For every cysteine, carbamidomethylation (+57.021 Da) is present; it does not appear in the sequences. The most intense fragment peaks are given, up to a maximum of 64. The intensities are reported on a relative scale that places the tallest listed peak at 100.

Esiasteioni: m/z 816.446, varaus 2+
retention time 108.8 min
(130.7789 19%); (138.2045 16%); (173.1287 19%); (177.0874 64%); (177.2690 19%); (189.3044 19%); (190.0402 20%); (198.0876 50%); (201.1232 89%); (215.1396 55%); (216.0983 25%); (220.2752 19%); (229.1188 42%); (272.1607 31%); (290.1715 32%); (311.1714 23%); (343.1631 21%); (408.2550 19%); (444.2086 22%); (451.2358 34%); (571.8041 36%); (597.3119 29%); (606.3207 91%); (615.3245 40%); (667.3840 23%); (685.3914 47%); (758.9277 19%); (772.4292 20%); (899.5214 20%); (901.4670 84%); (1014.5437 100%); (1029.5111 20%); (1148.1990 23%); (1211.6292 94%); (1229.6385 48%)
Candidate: DLNTKISEIQSILTG (prob. 0.99)
Formula: C70H122N18O26 | Monoisotopic mass: 1630.8778 Da | Intensity explained: 80% | Cleavages seen: 12 of 14 | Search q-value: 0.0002 | Precursor neutral mass: 1630.877 Da | Order not fixed by the main ion series: K5-I6, T14-G15
Peak assignments:
177.0874 y2
198.0876 internal NT-18
201.1232 a2
215.1396 internal LT
216.0983 internal NT
229.1188 b2
272.1607 y3-18
290.1715 y3
343.1631 b3
444.2086 b4
451.2358 b8^2
571.8041 b10^2
606.3207 b11-18^2
615.3245 b11^2
667.3840 b6-18
685.3914 b6
758.9277 y14^2
772.4292 b7
901.4670 b8
1014.5437 b9
1211.6292 b11-18
1229.6385 b11

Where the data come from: Cleaved with Asp-N. Spectra were recorded on Orbitrap Exploris 480 using HCD fragmentation.